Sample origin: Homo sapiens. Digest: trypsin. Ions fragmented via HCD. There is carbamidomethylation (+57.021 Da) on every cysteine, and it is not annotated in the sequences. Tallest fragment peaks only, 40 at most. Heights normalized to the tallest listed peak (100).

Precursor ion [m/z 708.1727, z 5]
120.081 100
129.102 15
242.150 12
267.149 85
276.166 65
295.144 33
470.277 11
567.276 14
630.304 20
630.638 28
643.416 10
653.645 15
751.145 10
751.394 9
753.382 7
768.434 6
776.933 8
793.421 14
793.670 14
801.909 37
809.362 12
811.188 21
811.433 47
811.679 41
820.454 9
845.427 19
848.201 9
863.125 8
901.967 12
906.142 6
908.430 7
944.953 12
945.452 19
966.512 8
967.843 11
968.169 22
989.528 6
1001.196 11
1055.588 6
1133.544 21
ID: FFAGIVWQHVYEKKLSPPFKPQVTSETDTR picked at isotope +1
How sure: 90%
Other contenders: nothing close
Modified residues: none | Formula: C166H247N41O45 | Matched intensity: 58% | Bonds covered: 11 of 29 | Protein match: RAC-alpha serine/threonine-protein kinase (AKT1, P31749) | Organism: Homo sapiens | Observed mass: 3535.827 Da (M+1 peak)
Peak annotations:
120.081 100 F immonium
129.102 15 ?
242.150 12 int. AGI
267.149 85 a2
276.166 65 y2
295.144 33 b2
470.277 11 int. PPFK
567.276 14 y10++
630.304 20 ?
630.638 28 ?
643.416 10 ?
653.645 15 ?
751.145 10 ?
751.394 9 ?
753.382 7 y13++
768.434 6 ?
776.933 8 ?
793.421 14 ?
793.670 14 ?
801.909 37 y14++
809.362 12 y7
811.188 21 ?
811.433 47 ?
811.679 41 ?
820.454 9 ?
845.427 19 y15++
848.201 9 ?
863.125 8 y22+++
901.967 12 y16++
906.142 6 ?
908.430 7 y8
944.953 12 ?
945.452 19 ?
966.512 8 ?
967.843 11 y24+++
968.169 22 y24+++ iso1
989.528 6 ?
1001.196 11 ?
1055.588 6 ?
1133.544 21 y10